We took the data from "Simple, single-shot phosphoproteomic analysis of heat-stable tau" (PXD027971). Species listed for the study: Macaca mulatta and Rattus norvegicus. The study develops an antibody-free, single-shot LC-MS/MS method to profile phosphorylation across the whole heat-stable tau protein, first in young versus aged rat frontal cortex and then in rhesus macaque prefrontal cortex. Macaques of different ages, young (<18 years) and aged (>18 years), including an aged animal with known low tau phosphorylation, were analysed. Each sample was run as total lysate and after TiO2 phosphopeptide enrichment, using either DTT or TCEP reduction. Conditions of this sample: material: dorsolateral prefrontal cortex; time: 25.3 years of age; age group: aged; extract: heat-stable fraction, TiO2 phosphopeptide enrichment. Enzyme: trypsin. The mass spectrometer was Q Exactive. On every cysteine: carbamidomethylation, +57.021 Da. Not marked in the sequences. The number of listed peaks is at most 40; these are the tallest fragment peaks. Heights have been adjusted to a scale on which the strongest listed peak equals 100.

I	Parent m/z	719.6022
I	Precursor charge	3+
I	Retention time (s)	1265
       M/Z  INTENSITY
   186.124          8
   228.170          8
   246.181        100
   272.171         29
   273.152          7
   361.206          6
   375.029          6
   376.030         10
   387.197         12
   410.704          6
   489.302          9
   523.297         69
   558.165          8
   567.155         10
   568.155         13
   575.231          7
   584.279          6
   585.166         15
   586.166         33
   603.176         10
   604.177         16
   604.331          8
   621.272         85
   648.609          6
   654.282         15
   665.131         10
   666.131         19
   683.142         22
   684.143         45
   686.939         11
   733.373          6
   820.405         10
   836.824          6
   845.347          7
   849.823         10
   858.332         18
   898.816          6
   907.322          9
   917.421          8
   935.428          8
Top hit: SGKNS[Phospho]QEDS[Phospho]EDSEDKDVK
Probability correct: 95%
Modified residues: phosphorylation on S5 and phosphorylation on S9; Theoretical neutral mass: 2155.7832 Da; Matched intensity: 33%
Peaks accounted for:
m/z 246.181: y2
m/z 361.206: y3
m/z 489.302: y4
m/z 604.331: y5
m/z 733.373: y6
m/z 820.405: y7
m/z 410.704: y7(2+)
m/z 935.428: y8
m/z 273.152: b3
m/z 387.197: b4
m/z 228.170: y2-H2O
m/z 917.421: y8-H2O
m/z 836.824: y14-H3PO4(2+)
m/z 584.279: b6-H3PO4
m/z 603.176: b10-NH3(2+)
m/z 907.322: b16-H3PO4(2+)
m/z 686.939: parent-H3PO4(3+)